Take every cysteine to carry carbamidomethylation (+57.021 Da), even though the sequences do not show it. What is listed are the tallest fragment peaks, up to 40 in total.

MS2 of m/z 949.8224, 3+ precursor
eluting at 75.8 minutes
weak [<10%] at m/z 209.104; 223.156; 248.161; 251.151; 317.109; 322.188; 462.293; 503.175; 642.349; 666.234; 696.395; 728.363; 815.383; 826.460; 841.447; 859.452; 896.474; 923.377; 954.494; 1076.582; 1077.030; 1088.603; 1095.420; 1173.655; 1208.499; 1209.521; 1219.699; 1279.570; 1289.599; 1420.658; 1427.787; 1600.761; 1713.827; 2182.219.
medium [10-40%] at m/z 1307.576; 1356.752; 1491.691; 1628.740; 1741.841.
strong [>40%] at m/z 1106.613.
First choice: SDNADYKEGDLVIAHLPIAEYATLTK
Certainty: confident
Alternative assignments: none close
Modified residues: none
Monoisotopic mass: 2846.4338 Da
Precursor error: +4.1 ppm
Matched intensity: 85%
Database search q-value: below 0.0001
Protein match: Dehydrogenase FUB6 (SMACR_05844, A0A8S8ZIN7)
Protein positions: 89-114
Taxon: Sordaria macrospora
Fragment matches: AH internal at 209.104; HL-CO internal at 223.156; y2 at 248.161; HL internal at 251.151; b3 at 317.109; IAH internal at 322.188; y4 at 462.293; b5 at 503.175; b6 at 666.234; y6 at 696.395; y8 at 896.474; b8 at 923.377; y10-H2O at 1088.603; b10 at 1095.420; y10 at 1106.613; b11 at 1208.499; y11 at 1219.699; b12 at 1307.576; y12 at 1356.752; b13 at 1420.658; y13 at 1427.787; b14 at 1491.691; a15 at 1600.761; b15 at 1628.740; b16 at 1741.841; y20 at 2182.219

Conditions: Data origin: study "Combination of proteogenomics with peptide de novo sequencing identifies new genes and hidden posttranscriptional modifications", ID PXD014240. Organism of origin: Sordaria macrospora. Recorded for this sample: strain: R19027 (wild type); genotype: wild type; genome: PRJNA391581; material: mycelium; time: 7 days; medium: BMM liquid medium; method: trypsin digestion, pH 8. The enzyme used for digestion was trypsin.